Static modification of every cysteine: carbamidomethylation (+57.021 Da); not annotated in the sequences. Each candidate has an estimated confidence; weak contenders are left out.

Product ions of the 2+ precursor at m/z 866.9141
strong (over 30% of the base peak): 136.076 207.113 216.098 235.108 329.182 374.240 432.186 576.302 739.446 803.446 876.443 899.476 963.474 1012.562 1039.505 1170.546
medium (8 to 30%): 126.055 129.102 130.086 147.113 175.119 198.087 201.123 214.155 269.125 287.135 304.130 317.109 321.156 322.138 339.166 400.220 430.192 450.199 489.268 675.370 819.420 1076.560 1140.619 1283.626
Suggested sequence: YASQIMYGGSVSDNIK, 0.99
Modified residues: none | Formula: C75H117N19O26S | Theoretical neutral mass: 1731.8138 Da | Error: -0.1 ppm | Explained intensity: 75% | Source protein: Cyclic GMP-AMP synthase-like receptor (LOC118261912, A0A2H1W736) | Location: 55-70 | Taxon: Spodoptera frugiperda | Order not shown by the fragments: Y1-A2, G9-S10, N14-I15
Matched peaks:
y_1-18 129.10
y_1-17 130.09
immonium Y 136.08
y_1 147.11
internal SQ-18 198.09
a_2 207.11
internal SQ 216.10
b_2 235.11
internal ASQ-18 269.13
internal ASQ 287.14
b_3-18 304.13
internal SDN 317.11
b_3 322.14
internal SQI 329.18
y_3 374.24
internal ASQI 400.22
internal SDNI 430.19
b_4-18 432.19
b_4 450.20
y_4 489.27
y_5 576.30
y_6 675.37
y_8 819.42
y_9 876.44
y_10 1039.51
y_11 1170.55
y_12 1283.63

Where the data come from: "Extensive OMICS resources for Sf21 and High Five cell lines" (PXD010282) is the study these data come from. Species in the dataset: Spodoptera frugiperda and Trichoplusia ni. Sample details: strain: Sf21; material: cells; extract: tryptic peptides, high pH reversed-phase prefractionated; method: MaxQuant Andromeda peak list, HCD FTMS. The digesting enzyme was trypsin. Where isotope peaks gave a fragment's charge, it was converted to its singly charged m/z.